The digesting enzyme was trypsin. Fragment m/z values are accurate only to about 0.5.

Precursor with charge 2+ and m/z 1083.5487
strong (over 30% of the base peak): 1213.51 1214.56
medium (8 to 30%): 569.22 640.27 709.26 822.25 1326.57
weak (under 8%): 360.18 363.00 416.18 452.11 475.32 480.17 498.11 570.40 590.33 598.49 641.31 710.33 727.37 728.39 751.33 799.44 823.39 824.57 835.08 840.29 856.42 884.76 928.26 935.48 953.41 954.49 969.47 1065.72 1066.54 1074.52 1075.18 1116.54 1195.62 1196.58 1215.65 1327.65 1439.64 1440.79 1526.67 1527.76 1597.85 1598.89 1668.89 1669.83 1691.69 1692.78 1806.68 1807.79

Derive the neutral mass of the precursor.
2165.083 Da, i.e. (m/z − 1.00728) × 2.

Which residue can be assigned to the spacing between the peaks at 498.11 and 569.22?
The spacing of 71.11 matches alanine (A), whose residue mass is 71.04.

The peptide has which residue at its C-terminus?
Residue: arginine (R).

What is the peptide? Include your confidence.
1. [Gln->pyro-Glu]-QISSVAASLIPFLEHDDANR (very strong)

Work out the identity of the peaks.
y3 at 360.18 | y4 at 475.32 | b5-H2O at 480.17 | b5 at 498.11 | b6 at 569.22 | b6 M+1 at 570.40 | b7 at 640.27 | b7 M+1 at 641.31 | b8-H2O or y6-H2O at 709.26 | b9-H2O at 822.25 | y15++ at 835.08 | b9 at 840.29 | y7 at 856.42 | b10-H2O at 935.48 | b10 at 953.41 | b10 M+1 at 954.49 | y8 at 969.47 | y9 at 1116.54 | y10-H2O at 1195.62 | y10 at 1213.51 | y10 M+1 at 1214.56 | y11 at 1326.57 | y11 M+1 at 1327.65 | y13 at 1526.67 | y13 M+1 at 1527.76 | y14 at 1597.85 | y14 M+1 at 1598.89

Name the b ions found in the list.
b5, b6, b7, b9 and b10.